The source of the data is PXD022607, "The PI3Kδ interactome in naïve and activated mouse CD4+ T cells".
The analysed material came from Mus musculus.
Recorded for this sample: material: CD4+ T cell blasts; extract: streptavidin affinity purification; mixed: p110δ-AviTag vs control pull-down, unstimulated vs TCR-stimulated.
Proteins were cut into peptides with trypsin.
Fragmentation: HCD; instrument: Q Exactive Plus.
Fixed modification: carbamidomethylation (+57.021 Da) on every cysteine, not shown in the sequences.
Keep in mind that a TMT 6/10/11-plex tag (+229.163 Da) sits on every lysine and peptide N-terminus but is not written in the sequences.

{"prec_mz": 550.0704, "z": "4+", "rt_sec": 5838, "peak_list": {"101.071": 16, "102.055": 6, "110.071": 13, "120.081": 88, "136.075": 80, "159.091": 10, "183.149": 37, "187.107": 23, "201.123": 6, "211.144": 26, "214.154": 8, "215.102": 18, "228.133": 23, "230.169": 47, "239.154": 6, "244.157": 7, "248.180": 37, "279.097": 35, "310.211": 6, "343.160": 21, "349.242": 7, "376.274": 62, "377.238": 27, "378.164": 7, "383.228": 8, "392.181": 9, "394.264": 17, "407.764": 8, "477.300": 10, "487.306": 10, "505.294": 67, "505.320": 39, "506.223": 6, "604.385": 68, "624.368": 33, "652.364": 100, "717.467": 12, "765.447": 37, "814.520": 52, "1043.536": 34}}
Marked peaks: 376.274: y1 +K | 505.320: y2 +E | 604.385: y3 +V | 717.467: y4 +I | 814.520: y5 +P | 407.764: y5 2+ | 377.238: b1 +F | 505.294: b2 +Q | 652.364: b3 +F | 765.447: b4 +L | 1043.536: b6 +YD | 487.306: y2-H2O | 244.157: y2-H2O 2+ | 349.242: a1 | 477.300: a2 | 624.368: a3 | 183.149: internal LP-CO | 187.107: internal DV-CO | 211.144: internal LP | 215.102: internal DV | 228.133: internal VQ | 279.097: internal YD | 310.211: internal PIV | 343.160: internal DVQ | 378.164: internal YDV | 392.181: internal LYD | 506.223: internal YDVQ | 101.071: immonium Q | 102.055: immonium E | 120.081: immonium F | 136.075: immonium Y | 230.169: tag ion
Best candidate: FQFLYDVQLPIVEK - 99%
Modifications: only the fixed ones
Molecular formula: C101[13C]8H167N19[15N]2O26
Calculated mass: 2196.2600 Da
Cleavages seen: 10 of 13
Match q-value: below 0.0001
Protein's organism: Mus musculus
Observed mass: 2196.252 Da
Order not shown by the fragments: Y5-D6, V7-L9